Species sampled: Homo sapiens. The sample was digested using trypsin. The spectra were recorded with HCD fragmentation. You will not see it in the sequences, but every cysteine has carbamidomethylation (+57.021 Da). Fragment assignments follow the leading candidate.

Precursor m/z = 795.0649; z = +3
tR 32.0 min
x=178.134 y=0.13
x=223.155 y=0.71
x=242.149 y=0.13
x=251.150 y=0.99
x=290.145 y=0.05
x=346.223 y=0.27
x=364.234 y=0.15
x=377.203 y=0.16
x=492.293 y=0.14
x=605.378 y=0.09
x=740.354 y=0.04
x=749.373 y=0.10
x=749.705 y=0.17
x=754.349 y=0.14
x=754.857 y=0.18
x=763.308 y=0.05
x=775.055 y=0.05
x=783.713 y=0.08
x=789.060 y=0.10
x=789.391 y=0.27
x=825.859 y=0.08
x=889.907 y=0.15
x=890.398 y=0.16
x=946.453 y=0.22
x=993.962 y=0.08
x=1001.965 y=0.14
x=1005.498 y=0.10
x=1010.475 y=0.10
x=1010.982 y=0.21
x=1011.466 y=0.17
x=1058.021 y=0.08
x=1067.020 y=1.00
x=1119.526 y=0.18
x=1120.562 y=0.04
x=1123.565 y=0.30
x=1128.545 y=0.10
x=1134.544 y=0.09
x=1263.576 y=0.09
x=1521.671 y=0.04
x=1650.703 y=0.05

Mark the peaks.
377.203 y3 +TEK, 1005.498 y8, 1134.544 y9 +E, 1263.576 y10 +E, 1521.671 y12 +EE, 1650.703 y13 +E, 825.859 y13 2+, 889.907 y14 2+ +K, 946.453 y15 2+ +L, 1010.475 y16 2+ +Q, 1067.020 y17 2+ +L, 1123.565 y18 2+ +L, 749.373 y18 3+, 251.150 b2 +HL, 364.234 b3 +L, 492.293 b4 +Q, 605.378 b5 +L, 1001.965 y16-NH3 2+, 1058.021 y17-H2O 2+, 346.223 b3-H2O, 223.155 a2, 789.060 prec-H2O 3+, 789.391 prec-NH3 3+, 242.149 internal LQ, 749.705 y18 3+ 13C, 1010.982 y16 2+ 13C

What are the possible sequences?
1. HLLQLKEEEEETNRQETEK: 99%